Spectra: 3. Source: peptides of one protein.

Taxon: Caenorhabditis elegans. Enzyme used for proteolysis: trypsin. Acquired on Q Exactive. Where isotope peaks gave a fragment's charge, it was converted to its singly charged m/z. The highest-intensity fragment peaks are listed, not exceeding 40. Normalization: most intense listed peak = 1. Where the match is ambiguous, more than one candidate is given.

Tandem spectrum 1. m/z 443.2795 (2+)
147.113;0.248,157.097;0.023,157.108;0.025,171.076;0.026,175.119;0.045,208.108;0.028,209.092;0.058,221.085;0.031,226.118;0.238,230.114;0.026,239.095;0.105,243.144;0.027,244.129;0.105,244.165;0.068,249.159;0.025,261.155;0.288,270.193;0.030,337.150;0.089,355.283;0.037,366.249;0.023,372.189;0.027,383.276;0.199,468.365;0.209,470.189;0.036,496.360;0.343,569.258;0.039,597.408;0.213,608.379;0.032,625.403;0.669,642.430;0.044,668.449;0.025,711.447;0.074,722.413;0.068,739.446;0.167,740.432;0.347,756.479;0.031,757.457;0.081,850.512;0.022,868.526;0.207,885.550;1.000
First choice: RLLIENK (99%)
Labelled peaks: y1 (147.11), y2-H2O (243.14), y2-NH3 (244.13), y2 (261.16), b2 (270.19), a3 (355.28), b3-NH3 (366.25), y3-H2O (372.19), b3 (383.28), a4 (468.37), b4 (496.36), a5 (597.41), b5-NH3 (608.38), b5 (625.40), a6 (711.45), b6-NH3 (722.41), b6 (739.45), p (885.55)

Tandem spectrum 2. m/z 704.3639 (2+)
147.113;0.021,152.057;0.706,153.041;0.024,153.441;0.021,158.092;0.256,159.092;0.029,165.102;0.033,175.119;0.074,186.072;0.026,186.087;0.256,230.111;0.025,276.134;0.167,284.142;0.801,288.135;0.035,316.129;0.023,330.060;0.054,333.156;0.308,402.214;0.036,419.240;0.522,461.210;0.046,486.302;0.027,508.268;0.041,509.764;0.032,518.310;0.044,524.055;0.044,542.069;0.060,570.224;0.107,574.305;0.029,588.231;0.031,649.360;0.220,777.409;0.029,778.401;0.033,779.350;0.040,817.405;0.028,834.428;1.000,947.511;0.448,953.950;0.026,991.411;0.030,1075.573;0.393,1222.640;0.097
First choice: NAFQLGQMVPFR (99%)
Labelled peaks: a2 (158.09), y1 (175.12), b2 (186.09), int(FQ) (276.13), b3-NH3 (316.13), b3 (333.16), y3-NH3 (402.21), y3 (419.24), b4 (461.21), y4 (518.31), b5 (574.31), y6 (777.41), y7-NH3 (817.41), y7 (834.43), y8 (947.51), y9 (1075.57), y10 (1222.64)

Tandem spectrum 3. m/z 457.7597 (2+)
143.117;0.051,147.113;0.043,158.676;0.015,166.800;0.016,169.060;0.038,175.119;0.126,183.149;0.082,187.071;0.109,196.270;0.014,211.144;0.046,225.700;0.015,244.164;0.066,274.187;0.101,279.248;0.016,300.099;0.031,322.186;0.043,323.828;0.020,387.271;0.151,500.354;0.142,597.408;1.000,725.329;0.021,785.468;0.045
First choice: EGMPLIVR (99%)
Labelled peaks: b2-H2O (169.06), y1 (175.12), int(PL-CO) (183.15), b2 (187.07), int(PL) (211.14), y2 (274.19), b3-H2O (300.10), y3 (387.27), y4 (500.35), y5 (597.41), y7 (785.47)

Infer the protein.
rRNA biogenesis protein RRP5 (let-716, Q18038).